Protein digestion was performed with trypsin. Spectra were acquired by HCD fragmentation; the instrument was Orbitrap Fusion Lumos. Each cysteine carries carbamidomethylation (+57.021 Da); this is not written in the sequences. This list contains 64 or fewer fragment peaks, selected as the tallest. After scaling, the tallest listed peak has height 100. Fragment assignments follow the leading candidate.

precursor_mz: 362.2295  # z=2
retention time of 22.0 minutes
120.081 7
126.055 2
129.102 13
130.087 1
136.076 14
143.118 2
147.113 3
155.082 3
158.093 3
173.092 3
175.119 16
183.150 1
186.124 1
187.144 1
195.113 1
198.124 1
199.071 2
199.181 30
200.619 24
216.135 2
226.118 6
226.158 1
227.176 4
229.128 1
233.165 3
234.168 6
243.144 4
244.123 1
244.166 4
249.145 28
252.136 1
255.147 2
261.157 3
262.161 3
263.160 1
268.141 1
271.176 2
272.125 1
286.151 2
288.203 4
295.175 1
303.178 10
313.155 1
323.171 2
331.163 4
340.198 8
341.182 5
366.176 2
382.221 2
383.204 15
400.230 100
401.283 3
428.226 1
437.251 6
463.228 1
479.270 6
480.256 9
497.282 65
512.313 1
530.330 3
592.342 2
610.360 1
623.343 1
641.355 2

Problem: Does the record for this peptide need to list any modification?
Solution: No, there is none to report.

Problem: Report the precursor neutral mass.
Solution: Evaluating 2 × (m/z − 1.00728) gives 722.444 Da.

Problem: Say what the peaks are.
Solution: 175.12 = y1 +R, 303.18 = y3 +GA, 400.23 = y4 +P, 200.62 = y4^2, 497.28 = y5 +P, 249.15 = y5^2, 227.18 = b2 +LL, 158.09 = y1-NH3, 229.13 = y2-NH3, 286.15 = y3-NH3, 382.22 = y4-H2O, 383.20 = y4-NH3, 480.26 = y5-NH3, 199.18 = a2, 155.08 = int(PG), 195.11 = int(PP), 226.12 = int(PGA), 252.14 = int(PPG), 323.17 = int(PPGA)

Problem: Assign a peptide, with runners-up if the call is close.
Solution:
1) LLPPGAR | highly likely

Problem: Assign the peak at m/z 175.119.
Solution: m/z: 175.119 | Ion: y1 | Description: the last residue (R), charge 1+